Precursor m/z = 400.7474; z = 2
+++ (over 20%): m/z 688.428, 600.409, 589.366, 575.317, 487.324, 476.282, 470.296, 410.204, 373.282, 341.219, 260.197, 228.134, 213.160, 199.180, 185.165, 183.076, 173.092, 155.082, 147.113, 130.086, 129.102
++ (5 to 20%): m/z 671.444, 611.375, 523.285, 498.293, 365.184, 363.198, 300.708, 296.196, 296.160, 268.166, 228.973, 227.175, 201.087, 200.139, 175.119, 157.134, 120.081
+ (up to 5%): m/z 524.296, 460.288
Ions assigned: y1 147.113 | y2 260.197 | y3 373.282 | y4 487.324 | y5 600.409 | y5^2 300.708 | y6 671.444 | b2 201.087 | y1-H2O 129.102 | y1-NH3 130.086 | y4-NH3 470.296 | b2-H2O 183.076 | b3-H2O 296.160 | b4-H2O 410.204 | b5-H2O 523.285 | a2 173.092 | LI-CO internal 199.180 | IN-CO internal 200.139 | LI internal 227.175 | IN internal 228.134 | INL internal 341.219
Best hit: EAINLIK (0.99)
Calculated mass: 799.4804 Da; Precursor error: -0.1 ppm; Share of listed intensity explained: 57%; Cleavages seen: 6 of 6; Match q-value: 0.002

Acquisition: The sample: organism: Metallosphaera javensis and Candidatus Micrarchaeota ARM-1; material: whole cells; treatment: co-culture with symbiont ARM-1. Enzymatic digestion was performed using trypsin. Instrument used: Orbitrap Exploris 480. Fragmentation used: HCD.